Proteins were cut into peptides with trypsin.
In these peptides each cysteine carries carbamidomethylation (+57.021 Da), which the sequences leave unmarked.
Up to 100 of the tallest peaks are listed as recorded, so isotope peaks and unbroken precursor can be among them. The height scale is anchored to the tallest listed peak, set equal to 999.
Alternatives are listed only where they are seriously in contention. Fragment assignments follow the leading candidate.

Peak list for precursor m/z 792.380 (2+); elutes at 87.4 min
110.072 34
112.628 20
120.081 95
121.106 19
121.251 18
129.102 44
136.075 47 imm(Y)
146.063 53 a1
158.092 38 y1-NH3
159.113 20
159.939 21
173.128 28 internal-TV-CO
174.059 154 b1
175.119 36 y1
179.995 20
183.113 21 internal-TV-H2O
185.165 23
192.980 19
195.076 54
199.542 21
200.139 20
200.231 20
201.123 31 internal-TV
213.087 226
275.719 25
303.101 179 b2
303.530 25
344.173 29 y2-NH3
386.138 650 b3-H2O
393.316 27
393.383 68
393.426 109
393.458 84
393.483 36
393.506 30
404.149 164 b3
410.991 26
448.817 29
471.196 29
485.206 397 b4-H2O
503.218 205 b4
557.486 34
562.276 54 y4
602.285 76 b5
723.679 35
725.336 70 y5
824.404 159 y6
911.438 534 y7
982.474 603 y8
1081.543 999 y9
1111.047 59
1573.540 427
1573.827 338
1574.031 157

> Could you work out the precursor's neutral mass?
That works out to 1582.745 Da: (m/z − 1.00728) × 2.

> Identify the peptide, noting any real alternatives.
[+42.0106]-METVVASVYNSWR (almost certain)

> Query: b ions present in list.
b1, b2, b3, b4 and b5.

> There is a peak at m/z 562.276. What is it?
At m/z 562.276: y4, corresponding to the last 4 residues (NSWR), charge 1+.

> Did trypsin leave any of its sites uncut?
No, none.